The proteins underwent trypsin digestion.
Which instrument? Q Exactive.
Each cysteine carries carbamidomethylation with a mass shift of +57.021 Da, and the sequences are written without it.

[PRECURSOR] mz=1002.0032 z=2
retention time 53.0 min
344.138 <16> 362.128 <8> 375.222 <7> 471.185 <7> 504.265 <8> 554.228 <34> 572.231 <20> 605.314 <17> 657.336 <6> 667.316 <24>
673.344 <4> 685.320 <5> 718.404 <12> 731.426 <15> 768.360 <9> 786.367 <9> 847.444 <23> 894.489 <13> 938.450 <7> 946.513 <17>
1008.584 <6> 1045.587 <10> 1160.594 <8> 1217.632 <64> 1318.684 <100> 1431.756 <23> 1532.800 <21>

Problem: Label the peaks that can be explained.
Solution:
375.222 y3 +DIK
504.265 y4 +E
605.314 y5 +T
718.404 y6 +L
847.444 y7 +E
946.513 y8 +V
1045.587 y9 +V
1160.594 y10 +D
1217.632 y11 +G
1318.684 y12 +T
1431.756 y13 +L
1532.800 y14 +T
471.185 b4
572.231 b5 +T
685.320 b6 +L
786.367 b7 +T
554.228 b5-H2O
667.316 b6-H2O
768.360 b7-H2O

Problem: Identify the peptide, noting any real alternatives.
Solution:
- (pyro)-QVMETLTGDVVELTEDIK | 0.99